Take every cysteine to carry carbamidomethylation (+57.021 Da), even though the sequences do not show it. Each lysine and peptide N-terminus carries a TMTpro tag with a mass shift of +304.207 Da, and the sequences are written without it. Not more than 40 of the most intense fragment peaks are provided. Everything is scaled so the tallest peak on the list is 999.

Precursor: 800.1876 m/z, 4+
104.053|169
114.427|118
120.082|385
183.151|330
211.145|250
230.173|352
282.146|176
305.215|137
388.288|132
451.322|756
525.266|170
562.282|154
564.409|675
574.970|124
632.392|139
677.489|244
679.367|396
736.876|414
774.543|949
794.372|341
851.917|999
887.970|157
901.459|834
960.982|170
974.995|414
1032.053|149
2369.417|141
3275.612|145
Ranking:
#1 EMNDMKDTEVFICTTPLLK 99%
Mods: only the fixed ones | Elemental formula: C122[13C]21H236N26[15N]6O42S3 | Explained intensity: 77% | Protein match: 5'(3')-deoxyribonucleotidase, cytosolic type (Nt5c, Q9JM14) | Protein's organism: Mus musculus | Precursor neutral mass: 3196.721 Da | Residues the ladder does not order: E1-D4, M5-K6, T8-E9, I12-T15
Annotated peaks:
104.053|169 (M immonium)
114.427|118 (n/a)
120.082|385 (F immonium)
183.151|330 (int PL-CO)
211.145|250 (int PL)
230.173|352 (n/a)
282.146|176 (n/a)
305.215|137 (whole tag)
388.288|132 (n/a)
451.322|756 (y1)
525.266|170 (n/a)
562.282|154 (n/a)
564.409|675 (y2)
574.970|124 (n/a)
632.392|139 (n/a)
677.489|244 (y3)
679.367|396 (b6(2+))
736.876|414 (b7(2+))
774.543|949 (y4)
794.372|341 (b4)
851.917|999 (b9(2+))
887.970|157 (n/a)
901.459|834 (b10(2+))
960.982|170 (n/a)
974.995|414 (b11(2+))
1032.053|149 (n/a)
2369.417|141 (n/a)
3275.612|145 (n/a)

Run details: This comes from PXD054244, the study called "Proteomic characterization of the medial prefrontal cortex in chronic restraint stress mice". This sample is of Mus musculus origin. Sample conditions: material: medial prefrontal cortex. The digestion used trypsin. Instrument for these spectra: Orbitrap Fusion Lumos.